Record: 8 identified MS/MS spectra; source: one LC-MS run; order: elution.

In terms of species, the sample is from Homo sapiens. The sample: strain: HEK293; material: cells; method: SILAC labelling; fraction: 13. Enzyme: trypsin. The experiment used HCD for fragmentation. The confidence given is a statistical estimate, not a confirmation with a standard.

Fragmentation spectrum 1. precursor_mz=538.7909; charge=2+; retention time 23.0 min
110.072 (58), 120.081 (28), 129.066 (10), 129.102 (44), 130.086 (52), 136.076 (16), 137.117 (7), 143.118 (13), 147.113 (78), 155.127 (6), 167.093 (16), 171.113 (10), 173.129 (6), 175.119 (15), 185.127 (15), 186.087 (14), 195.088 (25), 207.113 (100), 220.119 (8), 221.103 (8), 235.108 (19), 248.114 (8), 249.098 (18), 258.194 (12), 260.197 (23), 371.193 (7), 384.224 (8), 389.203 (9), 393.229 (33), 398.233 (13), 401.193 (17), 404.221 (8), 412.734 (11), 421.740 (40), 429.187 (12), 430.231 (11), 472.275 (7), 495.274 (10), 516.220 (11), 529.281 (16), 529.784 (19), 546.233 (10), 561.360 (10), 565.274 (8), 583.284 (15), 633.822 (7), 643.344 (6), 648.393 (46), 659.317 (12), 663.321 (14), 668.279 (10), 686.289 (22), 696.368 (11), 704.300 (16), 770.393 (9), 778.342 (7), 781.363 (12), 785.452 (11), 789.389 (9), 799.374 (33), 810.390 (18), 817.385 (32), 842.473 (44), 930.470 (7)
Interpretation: SFGHSSTLIK
Probability: 99%
Modified residues: none; Bonds covered: 8 of 9; Organism: Homo sapiens
What each peak is: 147.113 [y1 +K], 260.197 [y2 +I], 561.360 [y5 +STL], 648.393 [y6 +S], 785.452 [y7 +H], 393.229 [y7^2+], 842.473 [y8 +G], 421.740 [y8^2+], 495.274 [y9^2+ +F], 235.108 [b2 +SF], 429.187 [b4 +GH], 516.220 [b5 +S], 704.300 [b7 +ST], 817.385 [b8 +L], 930.470 [b9 +I], 129.102 [y1-18], 130.086 [y1-17], 384.224 [y7-18^2+], 412.734 [y8-18^2+], 686.289 [b7-18], 799.374 [b8-18], 207.113 [a2], 401.193 [a4], 789.389 [a8], 529.784 [precursor-18^2+], 167.093 [internal-GH-28], 195.088 [internal-GH], 389.203 [internal-SSTL], 110.072 [Imm-H], 120.081 [Imm-F]

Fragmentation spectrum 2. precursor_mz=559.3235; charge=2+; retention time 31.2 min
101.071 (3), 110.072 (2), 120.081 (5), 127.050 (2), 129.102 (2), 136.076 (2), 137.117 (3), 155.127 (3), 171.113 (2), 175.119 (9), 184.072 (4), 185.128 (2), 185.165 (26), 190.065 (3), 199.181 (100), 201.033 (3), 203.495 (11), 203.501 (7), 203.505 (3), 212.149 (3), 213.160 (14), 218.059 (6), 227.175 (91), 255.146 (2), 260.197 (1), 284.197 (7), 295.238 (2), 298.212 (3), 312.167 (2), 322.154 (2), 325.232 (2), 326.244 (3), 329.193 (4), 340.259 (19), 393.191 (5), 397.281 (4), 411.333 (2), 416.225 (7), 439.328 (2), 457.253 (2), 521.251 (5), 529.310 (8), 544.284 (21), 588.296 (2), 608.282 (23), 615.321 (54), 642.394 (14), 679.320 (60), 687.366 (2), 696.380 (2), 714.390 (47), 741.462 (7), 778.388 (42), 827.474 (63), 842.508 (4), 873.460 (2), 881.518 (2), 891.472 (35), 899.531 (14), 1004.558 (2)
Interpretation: LIIVASQAM(ox)R
Probability: 99%
Modified residues: oxidation on M9; Bonds covered: 9 of 9; Organism: Homo sapiens
What each peak is: 175.119 [y1 +R], 322.154 [y2 +M(ox)], 393.191 [y3 +A], 521.251 [y4 +Q], 608.282 [y5 +S], 679.320 [y6 +A], 778.388 [y7 +V], 891.472 [y8 +I], 1004.558 [y9 +I], 227.175 [b2 +LI], 340.259 [b3 +I], 439.328 [b4 +V], 329.193 [y3-64], 457.253 [y4-64], 544.284 [y5-64], 615.321 [y6-64], 714.390 [y7-64], 827.474 [y8-64], 873.460 [y8-18], 199.181 [a2], 411.333 [a4], 171.113 [internal-VA], 185.165 [internal-IV-28], 213.160 [internal-IV], 284.197 [internal-IVA], 326.244 [internal-IIV], 397.281 [internal-IIVA], 101.071 [Imm-Q]

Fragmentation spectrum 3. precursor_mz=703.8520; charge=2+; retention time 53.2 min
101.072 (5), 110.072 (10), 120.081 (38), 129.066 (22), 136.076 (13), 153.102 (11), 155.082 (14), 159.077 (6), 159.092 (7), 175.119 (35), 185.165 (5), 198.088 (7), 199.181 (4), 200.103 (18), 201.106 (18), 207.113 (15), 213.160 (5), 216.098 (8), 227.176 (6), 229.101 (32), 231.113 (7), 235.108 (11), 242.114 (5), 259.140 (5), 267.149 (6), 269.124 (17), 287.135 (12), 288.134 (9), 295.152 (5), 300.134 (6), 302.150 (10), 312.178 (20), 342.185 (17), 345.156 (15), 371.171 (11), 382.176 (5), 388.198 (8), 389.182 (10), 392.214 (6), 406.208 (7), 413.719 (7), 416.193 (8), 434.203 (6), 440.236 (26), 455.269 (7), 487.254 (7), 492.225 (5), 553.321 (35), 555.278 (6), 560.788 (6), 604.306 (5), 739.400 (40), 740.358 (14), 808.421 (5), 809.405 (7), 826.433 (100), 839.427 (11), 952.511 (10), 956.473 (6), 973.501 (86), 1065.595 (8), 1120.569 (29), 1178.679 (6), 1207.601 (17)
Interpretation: AGASFFSWIQHR
Probability: 99%
Modified residues: none; Bonds covered: 10 of 11; Organism: Homo sapiens
What each peak is: 175.119 [y1 +R], 312.178 [y2 +H], 440.236 [y3 +Q], 553.321 [y4 +I], 739.400 [y5 +W], 826.433 [y6 +S], 413.719 [y6^2+], 973.501 [y7 +F], 487.254 [y7^2+], 1120.569 [y8 +F], 560.788 [y8^2+], 1207.601 [y9 +S], 604.306 [y9^2+], 129.066 [b2 +AG], 200.103 [b3 +A], 287.135 [b4 +S], 434.203 [b5 +F], 295.152 [y2-17], 808.421 [y6-18], 809.405 [y6-17], 956.473 [y7-17], 269.124 [b4-18], 416.193 [b5-18], 101.072 [a2], 259.140 [a4], 406.208 [a5], 159.077 [internal-AS], 198.088 [internal-GAS-18], 207.113 [internal-SF-28], 216.098 [internal-GAS], 235.108 [internal-SF], 382.176 [internal-SFF], 110.072 [Imm-H], 120.081 [Imm-F], 159.092 [Imm-W]

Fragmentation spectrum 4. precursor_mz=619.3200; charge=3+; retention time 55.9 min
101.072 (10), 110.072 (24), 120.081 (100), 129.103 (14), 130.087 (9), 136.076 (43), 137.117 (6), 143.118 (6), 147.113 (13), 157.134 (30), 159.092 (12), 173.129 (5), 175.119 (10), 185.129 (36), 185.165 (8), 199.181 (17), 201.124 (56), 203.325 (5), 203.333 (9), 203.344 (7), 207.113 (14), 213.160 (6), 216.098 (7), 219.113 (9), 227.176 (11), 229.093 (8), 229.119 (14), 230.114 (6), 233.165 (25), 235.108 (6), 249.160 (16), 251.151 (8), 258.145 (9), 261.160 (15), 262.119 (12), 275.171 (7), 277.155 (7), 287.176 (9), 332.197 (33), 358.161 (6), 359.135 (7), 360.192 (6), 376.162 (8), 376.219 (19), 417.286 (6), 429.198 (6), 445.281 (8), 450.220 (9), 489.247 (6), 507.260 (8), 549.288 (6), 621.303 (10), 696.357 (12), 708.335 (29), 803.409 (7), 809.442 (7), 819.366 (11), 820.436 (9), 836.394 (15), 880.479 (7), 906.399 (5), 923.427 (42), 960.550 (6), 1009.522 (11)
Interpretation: IAFIFNNLSQSNMTQK
Probability: 99%
Modified residues: none; Bonds covered: 12 of 15; Organism: Homo sapiens
What each peak is: 147.113 [y1 +K], 275.171 [y2 +Q], 376.219 [y3 +T], 507.260 [y4 +M], 621.303 [y5 +N], 708.335 [y6 +S], 836.394 [y7 +Q], 923.427 [y8 +S], 185.129 [b2 +IA], 332.197 [b3 +F], 445.281 [b4 +I], 820.436 [b7 +FNN], 129.103 [y1-18], 130.087 [y1-17], 258.145 [y2-17], 489.247 [y4-18], 819.366 [y7-17], 906.399 [y8-17], 803.409 [b7-17], 157.134 [a2], 417.286 [a4], 173.129 [internal-LS-28], 201.124 [internal-LS], 216.098 [internal-SQ], 219.113 [internal-AF], 229.093 [internal-NN], 230.114 [internal-TQ], 233.165 [internal-FI-28], 261.160 [internal-FI], 262.119 [internal-FN], 376.162 [internal-FNN], 101.072 [Imm-Q], 120.081 [Imm-F]

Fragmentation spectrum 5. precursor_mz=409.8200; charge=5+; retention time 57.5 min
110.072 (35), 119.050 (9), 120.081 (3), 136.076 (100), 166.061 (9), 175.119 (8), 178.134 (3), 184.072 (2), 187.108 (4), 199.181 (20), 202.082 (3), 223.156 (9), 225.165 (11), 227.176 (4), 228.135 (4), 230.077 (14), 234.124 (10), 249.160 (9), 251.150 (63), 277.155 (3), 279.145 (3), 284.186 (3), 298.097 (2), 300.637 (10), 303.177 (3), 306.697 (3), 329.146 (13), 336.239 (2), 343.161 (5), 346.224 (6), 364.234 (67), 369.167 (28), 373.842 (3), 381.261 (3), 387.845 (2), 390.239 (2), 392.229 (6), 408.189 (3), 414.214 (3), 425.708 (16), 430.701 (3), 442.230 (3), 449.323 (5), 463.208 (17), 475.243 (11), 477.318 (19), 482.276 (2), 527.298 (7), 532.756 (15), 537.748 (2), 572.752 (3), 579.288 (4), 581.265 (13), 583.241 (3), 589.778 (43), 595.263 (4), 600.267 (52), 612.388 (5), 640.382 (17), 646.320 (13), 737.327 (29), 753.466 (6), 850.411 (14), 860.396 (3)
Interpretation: LHLIYLINDVLHHC(cam)QR isolated at M+1
Probability: 85%
Modified residues: carbamidomethylation on C14; Bonds covered: 14 of 15; Organism: Homo sapiens
What each peak is: 175.119 [y1 +R], 303.177 [y2 +Q], 463.208 [y3 +C(cam)], 600.267 [y4 +H], 300.637 [y4^2+], 737.327 [y5 +H], 369.167 [y5^2+], 850.411 [y6 +L], 425.708 [y6^2+], 475.243 [y7^2+ +V], 532.756 [y8^2+ +D], 589.778 [y9^2+ +N], 646.320 [y10^2+ +I], 251.150 [b2 +LH], 364.234 [b3 +L], 477.318 [b4 +I], 640.382 [b5 +Y], 753.466 [b6 +L], 583.241 [y4-17], 581.265 [y9-17^2+], 346.224 [b3-18], 223.156 [a2], 336.239 [a3], 449.323 [a4], 612.388 [a5], 199.181 [internal-LI-28], 202.082 [internal-ND-28], 227.176 [internal-LI], 228.135 [internal-IN], 230.077 [internal-ND], 249.160 [internal-IY-28], 277.155 [internal-IY], 298.097 [internal-HC(cam)], 329.146 [internal-NDV], 343.161 [internal-IND], 390.239 [internal-LIY], 442.230 [internal-INDV], 527.298 [internal-HLIY], 110.072 [Imm-H], 136.076 [Imm-Y]

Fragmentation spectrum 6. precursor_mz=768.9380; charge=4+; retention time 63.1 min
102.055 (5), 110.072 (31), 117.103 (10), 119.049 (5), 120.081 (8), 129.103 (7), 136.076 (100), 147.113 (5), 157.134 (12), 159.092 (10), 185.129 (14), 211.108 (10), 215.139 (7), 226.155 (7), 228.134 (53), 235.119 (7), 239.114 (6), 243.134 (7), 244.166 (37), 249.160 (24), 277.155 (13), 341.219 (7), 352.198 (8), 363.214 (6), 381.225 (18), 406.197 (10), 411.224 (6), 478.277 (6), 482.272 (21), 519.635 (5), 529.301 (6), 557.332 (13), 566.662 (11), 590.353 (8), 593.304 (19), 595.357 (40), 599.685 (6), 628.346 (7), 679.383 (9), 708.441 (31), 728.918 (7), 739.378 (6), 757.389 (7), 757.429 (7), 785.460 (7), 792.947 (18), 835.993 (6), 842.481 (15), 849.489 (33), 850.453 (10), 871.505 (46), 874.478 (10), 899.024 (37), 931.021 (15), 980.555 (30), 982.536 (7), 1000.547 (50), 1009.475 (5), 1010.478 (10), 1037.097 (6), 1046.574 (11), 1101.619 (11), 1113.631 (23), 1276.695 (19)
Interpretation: VQIHDTRPVKPELALVYIEYLLTHPK
Probability: 99%
Modified residues: none; Bonds covered: 19 of 25; Organism: Homo sapiens
What each peak is: 147.113 [y1 +K], 244.166 [y2 +P], 381.225 [y3 +H], 482.272 [y4 +T], 595.357 [y5 +L], 708.441 [y6 +L], 871.505 [y7 +Y], 1000.547 [y8 +E], 1113.631 [y9 +I], 1276.695 [y10 +Y], 228.134 [b2 +VQ], 341.219 [b3 +I], 478.277 [b4 +H], 593.304 [b5 +D], 850.453 [b7 +TR], 1046.574 [b9 +PV], 757.429 [b13^2+], 792.947 [b14^2+ +A], 849.489 [b15^2+ +L], 566.662 [b15^3+], 899.024 [b16^2+ +V], 599.685 [b16^3+], 980.555 [b17^2+ +Y], 1037.097 [b18^2+ +I], 1101.619 [b19^2+ +E], 129.103 [y1-18], 226.155 [y2-18], 363.214 [y3-18], 982.536 [y8-18], 679.383 [y11-18^2+], 211.108 [b2-17], 157.134 [internal-LA-28], 185.129 [internal-LA], 215.139 [internal-LT], 235.119 [internal-HP], 239.114 [internal-TH], 243.134 [internal-EL], 249.160 [internal-YI-28], 277.155 [internal-YI], 352.198 [internal-LTH], 406.197 [internal-YIE], 411.224 [internal-PELA], 102.055 [Imm-E], 110.072 [Imm-H], 136.076 [Imm-Y]

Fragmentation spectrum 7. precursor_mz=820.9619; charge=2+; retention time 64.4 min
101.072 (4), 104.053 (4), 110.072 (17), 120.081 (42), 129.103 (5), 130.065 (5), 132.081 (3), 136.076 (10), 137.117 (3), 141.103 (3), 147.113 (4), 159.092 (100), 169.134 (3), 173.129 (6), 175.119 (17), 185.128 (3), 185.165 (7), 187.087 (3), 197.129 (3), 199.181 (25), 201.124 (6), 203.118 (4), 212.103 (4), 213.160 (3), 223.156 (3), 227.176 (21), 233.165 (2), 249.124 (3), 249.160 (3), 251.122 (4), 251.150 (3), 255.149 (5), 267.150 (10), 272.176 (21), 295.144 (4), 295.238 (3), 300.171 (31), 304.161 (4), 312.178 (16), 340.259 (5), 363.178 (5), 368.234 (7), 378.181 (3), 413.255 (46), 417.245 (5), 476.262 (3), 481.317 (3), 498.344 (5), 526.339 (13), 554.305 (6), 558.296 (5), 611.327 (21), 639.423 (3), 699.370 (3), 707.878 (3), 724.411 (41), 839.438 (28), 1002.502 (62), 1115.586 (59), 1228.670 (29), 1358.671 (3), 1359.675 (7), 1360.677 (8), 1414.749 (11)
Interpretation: LLWLLYDLGHLER
Probability: 99%
Modified residues: none; Bonds covered: 11 of 12; Organism: Homo sapiens
What each peak is: 175.119 [y1 +R], 304.161 [y2 +E], 417.245 [y3 +L], 554.305 [y4 +H], 611.327 [y5 +G], 724.411 [y6 +L], 839.438 [y7 +D], 1002.502 [y8 +Y], 1115.586 [y9 +L], 558.296 [y9^2+], 1228.670 [y10 +L], 1414.749 [y11 +W], 707.878 [y11^2+], 227.176 [b2 +LL], 413.255 [b3 +W], 526.339 [b4 +L], 639.423 [b5 +L], 699.370 [y11-17^2+], 199.181 [a2], 498.344 [a4], 223.156 [internal-HL-28], 251.150 [internal-HL], 272.176 [internal-LW-28], 300.171 [internal-LW], 110.072 [Imm-H], 136.076 [Imm-Y], 159.092 [Imm-W]

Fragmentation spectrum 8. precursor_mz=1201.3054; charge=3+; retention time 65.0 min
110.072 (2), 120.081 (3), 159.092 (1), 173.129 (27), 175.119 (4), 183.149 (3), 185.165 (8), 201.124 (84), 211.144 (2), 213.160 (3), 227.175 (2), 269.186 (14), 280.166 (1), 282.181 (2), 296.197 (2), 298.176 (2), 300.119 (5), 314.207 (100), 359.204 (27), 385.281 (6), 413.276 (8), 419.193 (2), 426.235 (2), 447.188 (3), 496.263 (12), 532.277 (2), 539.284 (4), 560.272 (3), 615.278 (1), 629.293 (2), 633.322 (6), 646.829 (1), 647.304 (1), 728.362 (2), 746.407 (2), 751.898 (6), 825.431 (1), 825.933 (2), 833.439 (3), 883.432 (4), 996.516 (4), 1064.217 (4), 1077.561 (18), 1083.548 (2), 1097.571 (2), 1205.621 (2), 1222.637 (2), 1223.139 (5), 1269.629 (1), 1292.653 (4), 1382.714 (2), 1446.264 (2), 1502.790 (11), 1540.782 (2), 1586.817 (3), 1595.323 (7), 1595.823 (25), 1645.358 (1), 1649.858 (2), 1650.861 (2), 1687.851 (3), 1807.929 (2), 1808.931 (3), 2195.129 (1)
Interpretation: SLLVPSDFLSVHLSWLSAFPLSQPFSLHHPSR
Probability: 99%
Modified residues: none; Bonds covered: 17 of 31; Organism: Homo sapiens
What each peak is: 175.119 [y1 +R], 359.204 [y3 +PS], 496.263 [y4 +H], 633.322 [y5 +H], 746.407 [y6 +L], 833.439 [y7 +S], 1077.561 [y9 +PF], 539.284 [y9^2+], 1205.621 [y10 +Q], 1292.653 [y11 +S], 646.829 [y11^2+], 1502.790 [y13 +PL], 751.898 [y13^2+], 1649.858 [y14 +F], 825.431 [y14^2+], 1807.929 [y16 +SA], 1097.571 [y19^2+ +SWL], 1222.637 [y21^2+ +HL], 1595.323 [y28^2+], 201.124 [b2 +SL], 314.207 [b3 +L], 413.276 [b4 +V], 1586.817 [y28-17^2+], 296.197 [b3-18], 173.129 [a2], 385.281 [a4], 183.149 [internal-PL-28], 185.165 [internal-LV-28], 211.144 [internal-PL], 213.160 [internal-LV], 227.175 [internal-LL], 280.166 [internal-PLS-18], 298.176 [internal-PLS], 300.119 [internal-PSD], 426.235 [internal-PLSQ], 447.188 [internal-PSDF], 560.272 [internal-PSDFL], 647.304 [internal-PSDFLS], 110.072 [Imm-H], 120.081 [Imm-F], 159.092 [Imm-W], 825.933 [y14^2+ 13C], 1223.139 [y21^2+ 13C], 1595.823 [y28^2+ 13C], 1650.861 [y14 13C], 1808.931 [y16 13C]